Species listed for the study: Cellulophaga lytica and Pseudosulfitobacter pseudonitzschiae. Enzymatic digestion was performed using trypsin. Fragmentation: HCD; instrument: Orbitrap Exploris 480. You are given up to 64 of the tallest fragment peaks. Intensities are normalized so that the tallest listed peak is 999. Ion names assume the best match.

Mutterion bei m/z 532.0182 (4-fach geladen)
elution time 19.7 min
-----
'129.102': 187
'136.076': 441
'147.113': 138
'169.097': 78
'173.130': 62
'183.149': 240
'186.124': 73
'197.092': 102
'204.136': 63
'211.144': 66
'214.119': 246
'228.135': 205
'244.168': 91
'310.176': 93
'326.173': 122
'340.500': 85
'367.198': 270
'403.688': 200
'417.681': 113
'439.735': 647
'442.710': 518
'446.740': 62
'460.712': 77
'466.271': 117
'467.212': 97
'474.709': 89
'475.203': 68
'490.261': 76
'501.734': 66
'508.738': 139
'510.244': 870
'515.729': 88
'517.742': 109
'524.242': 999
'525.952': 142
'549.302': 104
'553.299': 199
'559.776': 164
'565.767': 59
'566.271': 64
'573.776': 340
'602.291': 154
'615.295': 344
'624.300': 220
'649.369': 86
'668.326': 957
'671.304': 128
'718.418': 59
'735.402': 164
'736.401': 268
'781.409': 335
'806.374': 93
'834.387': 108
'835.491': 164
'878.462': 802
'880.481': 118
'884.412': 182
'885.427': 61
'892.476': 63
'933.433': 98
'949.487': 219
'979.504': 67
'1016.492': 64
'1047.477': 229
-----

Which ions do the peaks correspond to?
147.11  y1 +K
310.18  y2 +Y
367.20  y3 +G
466.27  y4 +V
553.30  y5 +S
668.33  y6 +D
781.41  y7 +I
878.46  y8 +P
439.74  y8²⁺
979.50  y9 +T
490.26  y9²⁺
214.12  b2 +VN
884.41  b9
442.71  b9²⁺
1047.48  b10 +Y
524.24  b10²⁺
573.78  b11²⁺ +V
624.30  b12²⁺ +T
129.10  y1-H2O
197.09  b2-NH3
515.73  b10-NH3²⁺
615.30  b12-H2O²⁺
186.12  a2
183.15  int. PI-CO
211.14  int. PI
326.17  int. PID
136.08  imm. Y

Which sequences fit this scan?
VNPHHGGQGYVTPIDSVGYK (near certain, 99%)

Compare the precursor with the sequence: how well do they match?
Calculated m/z: 532.0170; error: +2.3 ppm.

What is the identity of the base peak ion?
The peak at m/z 524.242 comes from b10²⁺, that is, the first 10 residues (VNPHHGGQGY), charge 2+.